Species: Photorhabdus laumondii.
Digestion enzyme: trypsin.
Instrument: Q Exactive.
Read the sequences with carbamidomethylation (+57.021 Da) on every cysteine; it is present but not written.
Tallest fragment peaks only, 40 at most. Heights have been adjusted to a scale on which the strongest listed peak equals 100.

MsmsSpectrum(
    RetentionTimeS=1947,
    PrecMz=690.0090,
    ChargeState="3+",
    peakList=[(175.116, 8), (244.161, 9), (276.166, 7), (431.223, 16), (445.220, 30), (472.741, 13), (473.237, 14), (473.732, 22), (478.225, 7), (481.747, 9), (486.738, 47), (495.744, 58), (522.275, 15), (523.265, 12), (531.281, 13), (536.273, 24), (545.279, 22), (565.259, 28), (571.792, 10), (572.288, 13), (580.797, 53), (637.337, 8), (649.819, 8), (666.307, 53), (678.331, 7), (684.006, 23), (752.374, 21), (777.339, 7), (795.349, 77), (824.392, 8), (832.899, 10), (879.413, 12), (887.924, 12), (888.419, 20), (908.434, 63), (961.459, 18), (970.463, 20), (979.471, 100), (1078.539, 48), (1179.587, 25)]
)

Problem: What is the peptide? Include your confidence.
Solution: KFQYGQHTVAIETGMMAR - 99%

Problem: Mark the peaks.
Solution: 445.22 is b7++ | 486.74 is b8-H2O++ | 495.74 is b8++ | 536.27 is b9-H2O++ | 545.28 is b9++ | 565.26 is y5 | 571.79 is b10-H2O++ | 572.29 is b10-NH3++ | 580.80 is b10++ | 637.34 is b11++ | 649.82 is y12-H2O++ | 666.31 is y6 | 684.01 is p-H2O+++ | 752.37 is b6 | 777.34 is y7-H2O | 795.35 is y7 | 824.39 is y15-NH3++ | 832.90 is y15++ | 887.92 is y16-H2O++ | 888.42 is y16-NH3++ | 908.43 is y8 | 961.46 is y9-H2O | 970.46 is y17++ | 979.47 is y9 | 1078.54 is y10 | 1179.59 is y11

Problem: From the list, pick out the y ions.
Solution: y5, y6, y7, y8, y9, y10, y11, y15 and y17.

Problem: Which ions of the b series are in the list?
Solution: b6, b7, b8, b9, b10 and b11.

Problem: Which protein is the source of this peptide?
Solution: Polyribonucleotide nucleotidyltransferase (pnp, Q7MYZ0), residues 8 to 25.

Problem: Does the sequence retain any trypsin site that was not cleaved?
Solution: 1, after K1.